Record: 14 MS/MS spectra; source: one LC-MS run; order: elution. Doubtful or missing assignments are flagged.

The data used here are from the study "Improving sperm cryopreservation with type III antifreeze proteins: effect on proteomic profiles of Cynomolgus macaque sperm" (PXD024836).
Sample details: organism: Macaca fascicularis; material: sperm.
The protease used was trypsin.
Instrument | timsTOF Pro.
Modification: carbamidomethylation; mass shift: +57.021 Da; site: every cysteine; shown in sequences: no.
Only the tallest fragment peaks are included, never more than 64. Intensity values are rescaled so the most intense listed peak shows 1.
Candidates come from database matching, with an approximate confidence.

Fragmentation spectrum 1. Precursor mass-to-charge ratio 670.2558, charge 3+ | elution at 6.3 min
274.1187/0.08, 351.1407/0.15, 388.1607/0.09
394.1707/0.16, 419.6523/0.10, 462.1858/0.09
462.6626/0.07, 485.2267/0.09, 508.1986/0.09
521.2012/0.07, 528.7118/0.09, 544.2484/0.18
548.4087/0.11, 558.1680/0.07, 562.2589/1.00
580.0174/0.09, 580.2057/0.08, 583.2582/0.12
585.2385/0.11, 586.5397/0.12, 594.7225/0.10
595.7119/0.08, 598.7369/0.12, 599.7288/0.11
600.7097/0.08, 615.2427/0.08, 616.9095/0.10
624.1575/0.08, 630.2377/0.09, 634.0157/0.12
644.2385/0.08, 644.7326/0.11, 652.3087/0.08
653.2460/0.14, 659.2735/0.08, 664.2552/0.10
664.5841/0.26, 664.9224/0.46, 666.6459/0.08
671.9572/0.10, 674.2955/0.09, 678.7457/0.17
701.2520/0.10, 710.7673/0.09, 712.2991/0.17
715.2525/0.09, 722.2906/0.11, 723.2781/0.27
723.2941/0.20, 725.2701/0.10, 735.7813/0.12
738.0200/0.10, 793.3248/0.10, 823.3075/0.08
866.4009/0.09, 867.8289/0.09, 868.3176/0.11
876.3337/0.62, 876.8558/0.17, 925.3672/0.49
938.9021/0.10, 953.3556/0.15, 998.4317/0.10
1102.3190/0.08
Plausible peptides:
1. CPPNAHYESCACPASCK | 90%
Chemical formula: C80H121N25O28S4
Share of listed intensity explained: 46%
Fragment assignments:
y5: 562.2589
y15^2: 876.3337
p-NH3^3 M+1: 664.9224
p-NH3^3: 664.5841
y5-H2O: 544.2484
internal PNAHYE: 712.2991
y3: 394.1707
y8: 953.3556
internal PNAHY: 583.2582
b10-H2O^2: 599.7288
y6: 722.2906
y16^3: 616.9095
p-H2O^3: 664.2552
y7: 793.3248
b9^2: 528.7118
y15-NH3^2: 867.8289
y7-H2O^2: 388.1607
b12-H2O^2: 715.2525
b11^2: 644.2385
b6-H2O: 659.2735
b7-NH3: 823.3075

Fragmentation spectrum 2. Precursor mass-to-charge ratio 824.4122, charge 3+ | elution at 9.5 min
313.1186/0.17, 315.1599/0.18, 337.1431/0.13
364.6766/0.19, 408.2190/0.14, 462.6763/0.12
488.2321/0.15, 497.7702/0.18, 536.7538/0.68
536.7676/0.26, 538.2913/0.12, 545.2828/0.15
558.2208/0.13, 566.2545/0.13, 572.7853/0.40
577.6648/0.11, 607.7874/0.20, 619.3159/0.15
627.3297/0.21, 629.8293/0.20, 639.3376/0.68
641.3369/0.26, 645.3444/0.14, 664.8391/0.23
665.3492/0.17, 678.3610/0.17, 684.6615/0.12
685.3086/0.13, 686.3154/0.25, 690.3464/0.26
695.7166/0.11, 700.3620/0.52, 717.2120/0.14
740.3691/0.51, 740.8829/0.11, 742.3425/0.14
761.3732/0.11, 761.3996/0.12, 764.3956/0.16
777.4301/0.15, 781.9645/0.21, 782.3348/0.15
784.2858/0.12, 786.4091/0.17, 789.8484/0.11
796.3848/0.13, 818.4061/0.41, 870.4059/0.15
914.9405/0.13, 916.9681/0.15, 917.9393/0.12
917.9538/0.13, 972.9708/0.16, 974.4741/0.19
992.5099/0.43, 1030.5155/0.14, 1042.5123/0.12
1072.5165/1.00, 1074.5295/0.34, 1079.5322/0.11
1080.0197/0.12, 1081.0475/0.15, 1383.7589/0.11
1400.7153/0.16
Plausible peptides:
1. DKAPVQPQQPPAAAPGGTDEKPSGK | 90%
Chemical formula: C106H171N31O37
Share of listed intensity explained: 43%
Fragment assignments:
y11: 1072.5165
b6: 639.3376
b14^2: 700.3620
y16^2: 740.3691
b9: 992.5099
p-H2O^3: 818.4061
y11^2: 536.7676
b13^2: 664.8391
y6-H2O: 627.3297
y13^2: 607.7874
b3: 315.1599
internal PQQPPA: 619.3159
b10^2: 545.2828
y10^2: 488.2321
y19^2: 916.9681
y6: 645.3444
y21^2: 1030.5155
internal PPAAA: 408.2190
b21^2: 1042.5123

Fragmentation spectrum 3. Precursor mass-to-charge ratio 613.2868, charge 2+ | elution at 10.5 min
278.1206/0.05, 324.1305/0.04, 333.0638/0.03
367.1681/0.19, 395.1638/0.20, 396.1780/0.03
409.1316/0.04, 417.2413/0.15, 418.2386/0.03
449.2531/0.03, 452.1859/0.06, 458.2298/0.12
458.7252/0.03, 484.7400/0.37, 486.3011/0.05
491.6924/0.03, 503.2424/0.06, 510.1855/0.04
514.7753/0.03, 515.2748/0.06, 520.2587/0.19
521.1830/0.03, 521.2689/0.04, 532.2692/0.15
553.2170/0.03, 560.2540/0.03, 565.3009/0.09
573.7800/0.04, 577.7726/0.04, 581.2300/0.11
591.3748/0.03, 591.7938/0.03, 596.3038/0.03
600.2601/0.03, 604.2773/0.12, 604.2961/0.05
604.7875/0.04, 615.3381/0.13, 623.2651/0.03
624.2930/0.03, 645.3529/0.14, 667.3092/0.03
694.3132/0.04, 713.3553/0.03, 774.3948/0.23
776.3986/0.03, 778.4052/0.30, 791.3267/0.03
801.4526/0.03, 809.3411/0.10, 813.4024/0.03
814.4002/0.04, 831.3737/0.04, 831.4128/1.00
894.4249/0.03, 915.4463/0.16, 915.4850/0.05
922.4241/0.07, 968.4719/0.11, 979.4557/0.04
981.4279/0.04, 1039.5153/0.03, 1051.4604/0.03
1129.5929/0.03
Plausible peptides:
1. ADAHGELDLER | 99%
Chemical formula: C50H80N16O20
Share of listed intensity explained: 62%
Fragment assignments:
y7: 831.4128
y8^2: 484.7400
y6: 774.3948
b4: 395.1638
a4: 367.1681
y9^2: 520.2587
y3: 417.2413
y4: 532.2692
y5: 645.3529
p-H2O^2: 604.2773
b6: 581.2300
y8: 968.4719
b8: 809.3411
b9: 922.4241
b5: 452.1859
b7: 694.3132
y10^2: 577.7726
internal DAH: 324.1305
b8-H2O: 791.3267
y9: 1039.5153
b10: 1051.4604
y7-H2O: 813.4024
a9: 894.4249

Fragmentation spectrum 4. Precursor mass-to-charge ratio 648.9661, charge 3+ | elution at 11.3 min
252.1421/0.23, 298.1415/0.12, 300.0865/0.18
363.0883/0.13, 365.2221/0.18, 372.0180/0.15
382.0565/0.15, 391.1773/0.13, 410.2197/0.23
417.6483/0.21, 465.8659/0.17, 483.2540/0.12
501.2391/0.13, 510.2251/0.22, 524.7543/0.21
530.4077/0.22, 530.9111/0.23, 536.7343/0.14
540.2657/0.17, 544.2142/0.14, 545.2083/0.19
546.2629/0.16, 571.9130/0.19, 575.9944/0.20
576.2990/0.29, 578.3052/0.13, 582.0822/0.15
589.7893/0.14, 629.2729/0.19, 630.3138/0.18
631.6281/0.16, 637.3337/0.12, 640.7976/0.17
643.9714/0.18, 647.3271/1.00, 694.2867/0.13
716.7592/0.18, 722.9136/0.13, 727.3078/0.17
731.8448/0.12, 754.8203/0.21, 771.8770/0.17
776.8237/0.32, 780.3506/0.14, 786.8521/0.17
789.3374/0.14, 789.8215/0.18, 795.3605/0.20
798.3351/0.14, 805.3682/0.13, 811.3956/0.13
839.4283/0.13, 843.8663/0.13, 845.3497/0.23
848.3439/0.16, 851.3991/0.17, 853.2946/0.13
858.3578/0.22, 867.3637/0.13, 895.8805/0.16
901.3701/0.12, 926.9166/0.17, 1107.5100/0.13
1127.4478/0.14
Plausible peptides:
1. DKLPHQVDDSYAGPSTSK | 60%
Fragment assignments:
y7: 647.3271
y6: 576.2990
b9^2: 524.7543
y7-NH3: 630.3138
y16^2: 851.3991
b11-H2O^2: 640.7976

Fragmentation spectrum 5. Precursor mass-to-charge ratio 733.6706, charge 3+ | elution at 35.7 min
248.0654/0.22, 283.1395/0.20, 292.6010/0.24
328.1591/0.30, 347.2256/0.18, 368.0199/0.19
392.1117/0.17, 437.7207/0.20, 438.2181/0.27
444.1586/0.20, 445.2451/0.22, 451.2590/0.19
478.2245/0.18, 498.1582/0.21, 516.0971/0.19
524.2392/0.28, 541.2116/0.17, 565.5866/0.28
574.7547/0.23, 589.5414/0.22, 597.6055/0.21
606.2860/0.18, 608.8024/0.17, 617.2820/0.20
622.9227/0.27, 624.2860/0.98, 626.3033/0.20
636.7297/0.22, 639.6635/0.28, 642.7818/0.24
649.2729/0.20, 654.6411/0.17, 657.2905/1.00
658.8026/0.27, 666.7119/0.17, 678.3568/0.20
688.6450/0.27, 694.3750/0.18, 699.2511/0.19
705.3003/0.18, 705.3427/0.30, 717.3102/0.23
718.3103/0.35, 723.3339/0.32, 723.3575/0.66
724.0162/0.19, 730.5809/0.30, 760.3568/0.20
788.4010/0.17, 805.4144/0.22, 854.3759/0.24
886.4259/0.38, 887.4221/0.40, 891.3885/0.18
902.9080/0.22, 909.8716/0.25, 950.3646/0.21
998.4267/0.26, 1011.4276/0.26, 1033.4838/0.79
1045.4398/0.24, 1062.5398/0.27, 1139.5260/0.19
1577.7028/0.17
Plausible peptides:
1. LHLSPEQCSNFYVEQYGK | 90%
Chemical formula: C98H143N25O31S
Share of listed intensity explained: 37%
Fragment assignments:
b11^2: 657.2905
y5: 624.2860
y8: 1033.4838
y6: 723.3575
y7 M+1: 887.4221
y7: 886.4259
y6-H2O: 705.3427
internal NFYV: 524.2392
b16^2: 998.4267
y15-NH3^2: 909.8716
b10-H2O^2: 574.7547
b7: 805.4144
b4: 451.2590
y5-H2O: 606.2860
y4-NH3: 478.2245

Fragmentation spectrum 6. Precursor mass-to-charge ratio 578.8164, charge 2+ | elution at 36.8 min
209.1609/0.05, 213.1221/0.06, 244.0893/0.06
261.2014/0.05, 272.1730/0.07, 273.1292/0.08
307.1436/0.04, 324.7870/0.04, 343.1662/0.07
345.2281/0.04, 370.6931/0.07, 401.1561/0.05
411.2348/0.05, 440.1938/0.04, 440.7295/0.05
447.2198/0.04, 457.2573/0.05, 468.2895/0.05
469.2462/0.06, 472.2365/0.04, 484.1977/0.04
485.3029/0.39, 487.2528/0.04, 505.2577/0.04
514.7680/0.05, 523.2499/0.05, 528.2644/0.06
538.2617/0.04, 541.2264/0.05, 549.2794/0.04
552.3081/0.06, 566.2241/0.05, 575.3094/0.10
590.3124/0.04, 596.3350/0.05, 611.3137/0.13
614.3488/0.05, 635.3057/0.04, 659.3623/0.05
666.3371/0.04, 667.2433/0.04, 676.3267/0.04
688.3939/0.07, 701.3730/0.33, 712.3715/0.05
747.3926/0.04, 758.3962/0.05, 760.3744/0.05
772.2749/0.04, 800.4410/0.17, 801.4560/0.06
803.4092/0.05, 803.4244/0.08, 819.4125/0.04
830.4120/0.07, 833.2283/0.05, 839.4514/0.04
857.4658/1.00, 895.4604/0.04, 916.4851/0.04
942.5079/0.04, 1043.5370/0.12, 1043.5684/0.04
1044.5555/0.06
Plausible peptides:
1. IWGVSEPQIK | 99%
Chemical formula: C54H85N13O15
Share of listed intensity explained: 44%
Fragment assignments:
y8: 857.4658
y4: 485.3029
y6: 701.3730
y7: 800.4410
y9: 1043.5370
a2: 272.1730
y5-H2O: 596.3350
y5: 614.3488
y8-H2O: 839.4514

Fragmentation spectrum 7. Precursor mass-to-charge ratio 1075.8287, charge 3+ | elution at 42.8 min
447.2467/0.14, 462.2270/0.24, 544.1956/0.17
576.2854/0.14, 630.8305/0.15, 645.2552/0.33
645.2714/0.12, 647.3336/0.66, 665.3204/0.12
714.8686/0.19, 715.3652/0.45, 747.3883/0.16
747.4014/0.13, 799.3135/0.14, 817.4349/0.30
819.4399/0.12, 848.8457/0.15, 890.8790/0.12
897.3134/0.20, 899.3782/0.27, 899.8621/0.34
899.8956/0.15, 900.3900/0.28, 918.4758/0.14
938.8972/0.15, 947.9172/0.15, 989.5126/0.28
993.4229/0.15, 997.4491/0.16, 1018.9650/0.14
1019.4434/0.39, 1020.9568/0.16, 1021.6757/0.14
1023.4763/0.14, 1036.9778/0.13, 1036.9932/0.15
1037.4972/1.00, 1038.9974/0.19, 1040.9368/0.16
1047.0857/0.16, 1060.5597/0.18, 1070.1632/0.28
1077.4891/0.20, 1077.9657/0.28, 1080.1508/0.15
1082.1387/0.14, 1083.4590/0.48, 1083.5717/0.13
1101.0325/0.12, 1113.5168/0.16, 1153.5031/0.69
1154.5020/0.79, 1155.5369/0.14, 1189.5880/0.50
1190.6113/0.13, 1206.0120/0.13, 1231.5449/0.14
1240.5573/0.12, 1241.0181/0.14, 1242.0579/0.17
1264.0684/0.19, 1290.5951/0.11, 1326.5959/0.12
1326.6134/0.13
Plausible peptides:
1. SDEETHVQVQPSTEETPAAEAATAVAENSVK | 90%
Chemical formula: C133H213N37O56
Share of listed intensity explained: 46%
Fragment assignments:
b22^2: 1154.5020
b10: 1153.5031
y6: 647.3336
y12: 1189.5880
b20^2: 1083.4590
y8: 817.4349
p-NH3^3: 1070.1632
y10: 989.5126
b16^2: 899.3782
y15^2: 714.8686
y11: 1060.5597
b5-H2O: 544.1956
b15^2: 848.8457
b17-H2O^2: 938.8972
y13^2: 630.8305
b17^2: 947.9172
y21^2: 1036.9932
y4: 447.2467
y9: 918.4758
b24-H2O^2: 1231.5449
y5: 576.2854
b19^2: 1018.9650
b16-NH3^2: 890.8790
internal PSTEET: 645.2714
b24^2: 1240.5573
y22^2: 1101.0325

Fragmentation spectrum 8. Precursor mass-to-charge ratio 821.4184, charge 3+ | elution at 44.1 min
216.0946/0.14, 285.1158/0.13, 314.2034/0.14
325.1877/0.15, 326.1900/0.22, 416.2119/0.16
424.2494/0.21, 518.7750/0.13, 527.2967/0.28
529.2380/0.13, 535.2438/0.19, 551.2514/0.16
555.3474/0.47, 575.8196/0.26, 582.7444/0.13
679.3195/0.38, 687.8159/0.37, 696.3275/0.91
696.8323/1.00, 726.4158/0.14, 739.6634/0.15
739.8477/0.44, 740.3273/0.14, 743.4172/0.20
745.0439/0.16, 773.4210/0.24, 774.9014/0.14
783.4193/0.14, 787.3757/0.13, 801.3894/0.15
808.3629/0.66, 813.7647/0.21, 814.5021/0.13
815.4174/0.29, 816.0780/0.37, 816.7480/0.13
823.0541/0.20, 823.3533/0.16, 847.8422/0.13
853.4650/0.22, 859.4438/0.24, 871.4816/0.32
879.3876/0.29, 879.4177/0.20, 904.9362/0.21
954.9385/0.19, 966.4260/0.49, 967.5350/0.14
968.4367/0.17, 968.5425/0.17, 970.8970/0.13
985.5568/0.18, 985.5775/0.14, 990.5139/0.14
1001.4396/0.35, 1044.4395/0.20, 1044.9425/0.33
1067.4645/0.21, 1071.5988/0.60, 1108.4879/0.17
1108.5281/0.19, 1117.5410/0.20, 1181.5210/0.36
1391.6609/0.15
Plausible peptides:
1. IVTQLTSQISPLNTSAEQSDTTK | 99%
Chemical formula: C103H176N28O41
Share of listed intensity explained: 53%
Fragment assignments:
y13^2 M+1: 696.8323
y13^2: 696.3275
y7: 808.3629
b10: 1071.5988
y9: 966.4260
b5: 555.3474
y14^2: 739.8477
y6: 679.3195
y13-NH3^2: 687.8159
y11: 1181.5210
b8: 871.4816
p-H2O^3: 815.4174
b8-H2O: 853.4650
b4-H2O: 424.2494
y10: 1067.4645
b7: 743.4172
y8: 879.4177
internal SQIS: 416.2119
y13: 1391.6609
internal SQ: 216.0946
b3: 314.2034
b9-NH3: 967.5350
y15-H2O^2: 787.3757
y11-NH3^2: 582.7444

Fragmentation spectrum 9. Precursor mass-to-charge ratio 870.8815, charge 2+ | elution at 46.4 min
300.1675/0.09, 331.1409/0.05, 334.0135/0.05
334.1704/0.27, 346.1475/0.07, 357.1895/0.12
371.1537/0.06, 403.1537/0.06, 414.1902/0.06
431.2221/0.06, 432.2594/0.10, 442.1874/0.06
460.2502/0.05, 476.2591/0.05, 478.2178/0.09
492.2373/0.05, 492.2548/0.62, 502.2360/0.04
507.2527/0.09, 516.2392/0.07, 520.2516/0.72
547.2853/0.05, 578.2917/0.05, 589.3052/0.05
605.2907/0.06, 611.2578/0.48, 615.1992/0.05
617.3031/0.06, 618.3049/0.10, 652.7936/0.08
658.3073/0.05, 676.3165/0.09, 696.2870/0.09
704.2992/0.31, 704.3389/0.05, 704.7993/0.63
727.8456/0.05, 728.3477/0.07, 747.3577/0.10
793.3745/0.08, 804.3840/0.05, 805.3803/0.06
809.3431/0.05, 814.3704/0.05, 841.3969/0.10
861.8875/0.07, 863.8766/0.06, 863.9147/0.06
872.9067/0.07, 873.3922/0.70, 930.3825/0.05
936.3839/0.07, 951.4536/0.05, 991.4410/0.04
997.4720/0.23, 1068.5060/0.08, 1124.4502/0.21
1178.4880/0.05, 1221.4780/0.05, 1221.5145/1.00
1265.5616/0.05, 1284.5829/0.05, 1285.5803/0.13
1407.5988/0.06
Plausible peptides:
1. YGLWPSTDDDISTDR | 90%
Chemical formula: C75H109N19O29
Share of listed intensity explained: 50%
Fragment assignments:
y11: 1221.5145
b4: 520.2516
a4: 492.2548
y11^2: 611.2578
y12^2: 704.2992
b3: 334.1704
y10: 1124.4502
internal GLW: 357.1895
y4: 478.2178
internal LW: 300.1675
y8: 936.3839
p-H2O^2: 861.8875
y12: 1407.5988
b7: 805.3803
b5: 617.3031
a5: 589.3052
b6: 704.3389
b4-H2O: 502.2360

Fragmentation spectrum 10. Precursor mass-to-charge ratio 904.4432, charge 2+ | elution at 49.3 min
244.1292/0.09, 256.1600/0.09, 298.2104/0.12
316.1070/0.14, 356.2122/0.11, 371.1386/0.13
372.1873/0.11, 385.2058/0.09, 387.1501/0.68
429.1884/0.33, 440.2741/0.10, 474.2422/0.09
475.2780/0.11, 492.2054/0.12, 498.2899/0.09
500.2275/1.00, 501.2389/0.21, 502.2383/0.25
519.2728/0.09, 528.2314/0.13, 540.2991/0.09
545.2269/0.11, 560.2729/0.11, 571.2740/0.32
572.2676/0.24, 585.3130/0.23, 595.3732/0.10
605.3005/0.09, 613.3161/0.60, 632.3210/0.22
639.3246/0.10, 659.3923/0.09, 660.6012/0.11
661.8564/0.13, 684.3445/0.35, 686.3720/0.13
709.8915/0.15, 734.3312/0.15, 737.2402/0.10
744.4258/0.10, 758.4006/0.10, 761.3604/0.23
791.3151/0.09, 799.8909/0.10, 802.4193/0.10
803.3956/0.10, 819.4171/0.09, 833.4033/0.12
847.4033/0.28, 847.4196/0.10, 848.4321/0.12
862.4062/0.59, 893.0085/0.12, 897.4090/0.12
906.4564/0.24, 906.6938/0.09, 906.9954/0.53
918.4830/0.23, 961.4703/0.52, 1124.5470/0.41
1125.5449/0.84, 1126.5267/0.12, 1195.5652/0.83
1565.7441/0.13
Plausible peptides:
1. IEDAAIAYVTENEEIK | 99%
Chemical formula: C79H126N18O30
Share of listed intensity explained: 44%
Fragment assignments:
b5: 500.2275
y10: 1195.5652
internal EDAA: 387.1501
b6: 613.3161
y7: 862.4062
y8: 961.4703
y9: 1124.5470
b7: 684.3445
b4: 429.1884
y6: 761.3604
y5: 632.3210
y14: 1565.7441
b8: 847.4196
a8: 819.4171

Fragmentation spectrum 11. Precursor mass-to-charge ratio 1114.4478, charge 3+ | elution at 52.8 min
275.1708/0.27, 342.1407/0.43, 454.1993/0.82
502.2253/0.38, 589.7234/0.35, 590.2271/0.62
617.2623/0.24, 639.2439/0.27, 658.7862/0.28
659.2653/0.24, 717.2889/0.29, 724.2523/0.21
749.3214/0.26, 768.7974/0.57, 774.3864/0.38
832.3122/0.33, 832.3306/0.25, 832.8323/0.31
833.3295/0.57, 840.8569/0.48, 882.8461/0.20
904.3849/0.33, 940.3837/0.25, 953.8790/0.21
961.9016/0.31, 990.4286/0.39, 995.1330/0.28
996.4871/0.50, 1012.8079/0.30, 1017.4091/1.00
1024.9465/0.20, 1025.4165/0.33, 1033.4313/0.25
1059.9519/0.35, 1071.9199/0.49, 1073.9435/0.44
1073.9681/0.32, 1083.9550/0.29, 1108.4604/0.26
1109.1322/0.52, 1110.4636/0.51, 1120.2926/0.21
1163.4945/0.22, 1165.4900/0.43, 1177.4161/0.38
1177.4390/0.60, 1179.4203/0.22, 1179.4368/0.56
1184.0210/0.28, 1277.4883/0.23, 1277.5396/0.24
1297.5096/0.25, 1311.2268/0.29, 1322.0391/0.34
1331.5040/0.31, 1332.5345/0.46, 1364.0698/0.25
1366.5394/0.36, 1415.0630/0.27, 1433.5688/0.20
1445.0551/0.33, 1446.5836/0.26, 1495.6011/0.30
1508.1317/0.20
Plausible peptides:
1. TSYYSVDDRDETFVQDGSVCGPDMYCFK | 60%
Fragment assignments:
y8: 1017.4091
y9: 1177.4390
y14^2 M+2: 833.3295
b19-H2O^2: 1073.9681
y14^2 M+1: 832.8323
b11: 1331.5040
y25^2: 1495.6011
p-H2O^3: 1108.4604
y14^2: 832.3306
b23^2: 1297.5096
b18^2: 1033.4313
y4: 617.2623

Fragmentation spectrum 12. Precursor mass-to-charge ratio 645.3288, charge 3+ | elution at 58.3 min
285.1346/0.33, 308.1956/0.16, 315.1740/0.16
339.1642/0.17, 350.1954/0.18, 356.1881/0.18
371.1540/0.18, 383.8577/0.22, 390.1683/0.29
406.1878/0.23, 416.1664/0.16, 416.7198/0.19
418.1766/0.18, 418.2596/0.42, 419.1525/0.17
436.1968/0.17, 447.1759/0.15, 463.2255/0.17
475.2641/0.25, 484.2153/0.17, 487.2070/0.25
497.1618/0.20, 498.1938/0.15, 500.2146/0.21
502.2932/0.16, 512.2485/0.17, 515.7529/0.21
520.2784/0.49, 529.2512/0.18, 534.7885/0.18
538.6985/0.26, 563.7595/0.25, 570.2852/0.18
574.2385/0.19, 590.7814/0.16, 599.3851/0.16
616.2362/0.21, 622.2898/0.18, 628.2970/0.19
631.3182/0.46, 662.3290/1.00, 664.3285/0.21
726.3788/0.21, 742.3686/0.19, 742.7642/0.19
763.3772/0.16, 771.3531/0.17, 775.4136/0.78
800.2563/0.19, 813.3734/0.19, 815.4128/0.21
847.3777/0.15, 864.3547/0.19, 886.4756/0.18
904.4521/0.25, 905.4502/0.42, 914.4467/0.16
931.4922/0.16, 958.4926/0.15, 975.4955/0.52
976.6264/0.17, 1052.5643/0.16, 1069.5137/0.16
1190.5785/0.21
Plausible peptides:
1. LQFNQLSQAELDELASK | 90%
Chemical formula: C84H136N22O30
Share of listed intensity explained: 27%
Fragment assignments:
y6: 662.3290
y7: 775.4136
y9: 975.4955
b5: 631.3182
y4: 418.2596
y8: 904.4521
b6-H2O: 726.3788
y11: 1190.5785
internal NQL: 356.1881

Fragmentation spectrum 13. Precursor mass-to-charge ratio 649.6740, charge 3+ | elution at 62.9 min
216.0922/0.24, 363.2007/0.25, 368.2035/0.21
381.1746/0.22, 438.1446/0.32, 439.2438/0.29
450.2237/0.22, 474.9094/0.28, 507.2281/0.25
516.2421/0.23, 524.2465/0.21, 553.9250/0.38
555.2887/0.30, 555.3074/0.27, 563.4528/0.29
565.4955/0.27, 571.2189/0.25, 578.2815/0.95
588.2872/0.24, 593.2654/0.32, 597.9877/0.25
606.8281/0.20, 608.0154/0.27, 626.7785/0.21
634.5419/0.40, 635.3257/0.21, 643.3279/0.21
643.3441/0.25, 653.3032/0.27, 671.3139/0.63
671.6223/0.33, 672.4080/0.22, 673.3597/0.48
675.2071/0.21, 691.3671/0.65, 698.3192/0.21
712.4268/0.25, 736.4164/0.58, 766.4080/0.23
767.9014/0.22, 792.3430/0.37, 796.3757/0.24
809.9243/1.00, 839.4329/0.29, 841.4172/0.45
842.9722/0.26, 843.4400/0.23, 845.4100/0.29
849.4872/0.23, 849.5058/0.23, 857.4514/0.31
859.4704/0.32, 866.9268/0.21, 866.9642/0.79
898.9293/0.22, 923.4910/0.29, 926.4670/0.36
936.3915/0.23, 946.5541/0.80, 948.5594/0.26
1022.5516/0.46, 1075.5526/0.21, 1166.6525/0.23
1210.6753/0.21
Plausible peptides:
1. TNLSSVHGILSFIQSSTR | 99%
Chemical formula: C84H139N25O28
Share of listed intensity explained: 27%
Fragment assignments:
y15^2: 809.9243
y5: 578.2815
y6: 691.3671
y12^2: 673.3597
b10: 1022.5516
y16-H2O^2: 857.4514
y17^2: 923.4910
b11^2: 555.3074
y3: 363.2007
b8: 796.3757
b2: 216.0922
y14^2: 766.4080
y4: 450.2237

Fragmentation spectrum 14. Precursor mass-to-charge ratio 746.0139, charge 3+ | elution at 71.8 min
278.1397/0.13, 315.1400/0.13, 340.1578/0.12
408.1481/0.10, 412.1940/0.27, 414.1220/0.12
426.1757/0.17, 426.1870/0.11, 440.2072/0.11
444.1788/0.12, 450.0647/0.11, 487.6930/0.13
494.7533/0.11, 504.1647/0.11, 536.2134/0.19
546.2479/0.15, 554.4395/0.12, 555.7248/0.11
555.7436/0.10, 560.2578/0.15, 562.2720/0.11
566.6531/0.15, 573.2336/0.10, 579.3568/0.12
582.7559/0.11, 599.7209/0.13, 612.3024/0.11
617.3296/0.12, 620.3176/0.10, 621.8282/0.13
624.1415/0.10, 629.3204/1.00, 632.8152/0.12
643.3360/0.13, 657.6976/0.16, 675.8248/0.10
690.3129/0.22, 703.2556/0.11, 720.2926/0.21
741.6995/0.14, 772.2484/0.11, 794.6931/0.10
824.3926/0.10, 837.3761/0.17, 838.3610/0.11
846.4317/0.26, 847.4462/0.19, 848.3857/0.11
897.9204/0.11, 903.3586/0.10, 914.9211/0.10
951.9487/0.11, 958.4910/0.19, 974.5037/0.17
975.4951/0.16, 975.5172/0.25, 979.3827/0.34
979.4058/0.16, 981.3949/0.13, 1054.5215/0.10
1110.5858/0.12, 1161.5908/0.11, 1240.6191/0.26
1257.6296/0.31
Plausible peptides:
1. EWQFEMQPWQTQDLLEK | 60%
Fragment assignments:
y10^2: 629.3204
b7: 979.3827
y10: 1257.6296
internal QPW: 412.1940
y10-NH3: 1240.6191
b5: 720.2926
internal QFEM: 536.2134
b3-H2O: 426.1757
y8: 974.5037
b3: 444.1788
b5-NH3: 703.2556
y15-H2O^2: 951.9487
b4-H2O: 573.2336
y10-H2O^2: 620.3176